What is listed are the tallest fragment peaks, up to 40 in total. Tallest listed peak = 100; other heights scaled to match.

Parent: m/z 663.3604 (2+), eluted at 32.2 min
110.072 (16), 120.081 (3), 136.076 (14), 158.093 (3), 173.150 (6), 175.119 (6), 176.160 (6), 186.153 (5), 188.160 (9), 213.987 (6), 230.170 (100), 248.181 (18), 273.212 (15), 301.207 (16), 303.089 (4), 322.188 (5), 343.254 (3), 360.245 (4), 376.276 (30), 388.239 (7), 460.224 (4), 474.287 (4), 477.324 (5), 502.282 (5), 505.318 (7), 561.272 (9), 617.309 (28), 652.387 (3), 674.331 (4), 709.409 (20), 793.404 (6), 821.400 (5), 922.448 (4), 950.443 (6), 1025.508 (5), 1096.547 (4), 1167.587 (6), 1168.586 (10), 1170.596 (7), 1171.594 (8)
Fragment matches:
| m/z | ion |
|---|---|
| 230.17 | intact tag |
| 376.28 | y1+ |
| 617.31 | b4+ |
| 709.41 | y4+ |
| 301.21 | b1+ |
| 273.21 | a1+ |
| 388.24 | b2+ |
| 505.32 | y2+ |
| 793.40 | a6+ |
| 950.44 | b7+ |
| 821.40 | b6+ |
| 502.28 | b3+ |
| 1025.51 | y7+ |
| 474.29 | a3+ |
| 360.25 | a2+ |
| 674.33 | b5+ |
| 922.45 | a7+ |
| 120.08 | immonium F |
| 652.39 | y3+ |
Ranked matches:
- (tmt)-ASNDGFEK(tmt) [99%]
PTMs: a TMT 6/10/11-plex tag on the N-terminus and a TMT 6/10/11-plex tag on K8
Molecular formula: C52[13C]8H94N12[15N]2O19
Monoisotopic mass: 1324.7029 Da
Precursor mass error: +2.5 ppm
Share of listed intensity explained: 64%
Bond coverage: 7 of 7
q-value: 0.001
Protein: DnaJ protein, putative (PF3D7_0806500, Q8IAQ5)
Position in protein: 70-77

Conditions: Taxonomy: Plasmodium falciparum. Cleavage enzyme: trypsin. The mass spectrometer used was Q Exactive, with HCD as the fragmentation method.